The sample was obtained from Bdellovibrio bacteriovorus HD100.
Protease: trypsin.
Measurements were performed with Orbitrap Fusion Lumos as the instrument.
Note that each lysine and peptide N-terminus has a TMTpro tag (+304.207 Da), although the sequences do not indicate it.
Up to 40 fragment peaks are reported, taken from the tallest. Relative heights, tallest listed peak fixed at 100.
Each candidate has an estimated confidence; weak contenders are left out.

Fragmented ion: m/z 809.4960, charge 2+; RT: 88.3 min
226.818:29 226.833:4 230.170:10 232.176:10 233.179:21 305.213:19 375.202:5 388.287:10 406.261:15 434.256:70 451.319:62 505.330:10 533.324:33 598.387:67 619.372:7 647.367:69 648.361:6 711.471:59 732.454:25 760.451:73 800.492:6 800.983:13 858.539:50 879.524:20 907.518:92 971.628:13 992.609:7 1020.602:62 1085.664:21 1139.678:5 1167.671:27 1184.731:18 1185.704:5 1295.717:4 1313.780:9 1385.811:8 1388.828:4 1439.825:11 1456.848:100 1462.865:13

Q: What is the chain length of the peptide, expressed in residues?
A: Peptide length = 8 residues.

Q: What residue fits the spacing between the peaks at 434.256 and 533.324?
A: The separation is 99.068, consistent with valine (V) at residue mass 99.068.

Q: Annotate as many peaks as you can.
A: 451.319 = y1; 598.387 = y2; 711.471 = y3; 858.539 = y4; 971.628 = y5; 1085.664 = y6; 1184.731 = y7; 434.256 = b1; 533.324 = b2; 647.367 = b3; 760.451 = b4; 907.518 = b5; 1020.602 = b6; 1167.671 = b7; 406.261 = a1; 505.330 = a2; 619.372 = a3; 732.454 = a4; 879.524 = a5; 992.609 = a6; 1139.678 = a7; 800.492 = prec-H2O++; 800.983 = prec-NH3++; 375.202 = internal NLF; 305.213 = whole tag

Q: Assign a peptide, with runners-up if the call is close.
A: EVNLFLFK
Reliability: 99%